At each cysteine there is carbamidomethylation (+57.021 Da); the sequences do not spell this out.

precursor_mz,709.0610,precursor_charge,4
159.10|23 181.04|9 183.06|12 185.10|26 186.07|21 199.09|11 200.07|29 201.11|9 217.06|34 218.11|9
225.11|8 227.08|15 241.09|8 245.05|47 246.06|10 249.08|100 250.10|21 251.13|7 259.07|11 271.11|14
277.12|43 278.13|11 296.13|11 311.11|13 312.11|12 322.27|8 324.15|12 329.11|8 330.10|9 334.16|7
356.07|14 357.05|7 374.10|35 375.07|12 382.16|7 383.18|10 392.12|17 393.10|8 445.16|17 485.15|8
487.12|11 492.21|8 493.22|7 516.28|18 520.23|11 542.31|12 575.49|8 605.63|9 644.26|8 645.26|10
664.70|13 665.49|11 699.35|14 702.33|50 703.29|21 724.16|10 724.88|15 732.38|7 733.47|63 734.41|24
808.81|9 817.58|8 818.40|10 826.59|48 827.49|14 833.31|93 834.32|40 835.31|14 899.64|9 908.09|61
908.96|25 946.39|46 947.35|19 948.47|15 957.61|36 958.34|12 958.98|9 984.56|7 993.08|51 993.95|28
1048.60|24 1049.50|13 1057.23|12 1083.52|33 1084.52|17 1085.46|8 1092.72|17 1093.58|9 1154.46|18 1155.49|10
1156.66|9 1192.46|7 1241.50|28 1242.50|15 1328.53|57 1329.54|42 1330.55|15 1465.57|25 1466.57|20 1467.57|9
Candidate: FEDEEAQAVYWHSSAHIMGEAMER[Label:13C(6)15N(4)]
Match confidence: 0.99
Calculated mass: 2832.2147 Da; Precursor mass error: +0.1 ppm; Bonds covered: 20 of 23; Protein's organism: Homo sapiens; Measured neutral mass: 2832.215 Da
Fragment ions: y(1)+ = 185.10, y(3)+ = 445.16, y(4)+ = 516.28, y(5)+ = 645.26, y(6)+ = 702.33, y(7)+ = 833.31, y(8)+ = 946.39, y(9)+ = 1083.52, y(9)++ = 542.31, y(10)+ = 1154.46, y(11)+ = 1241.50, y(12)+ = 1328.53, y(12)++ = 664.70, y(13)+ = 1465.57, y(13)++ = 733.47, y(14)++ = 826.59, y(15)++ = 908.09, y(16)++ = 957.61, y(17)++ = 993.08, y(18)++ = 1057.23, y(19)++ = 1092.72, b(2)+ = 277.12, b(3)+ = 392.12, y(2)-H2O+ = 296.13, b(3)-H2O+ = 374.10, a(2)+ = 249.08, W immonium = 159.10, b(3)-H2O+ isotope = 375.07, y(6)+ isotope = 703.29, y(7)+ isotope = 834.32, y(8)+ isotope = 947.35, y(9)+ isotope = 1084.52, y(10)+ isotope = 1155.49, y(11)+ isotope = 1242.50, y(12)+ isotope = 1329.54, y(13)+ isotope = 1466.57

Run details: Taxon: Homo sapiens. Instrument | Orbitrap Fusion. Fragment tolerance: 0.5 m/z.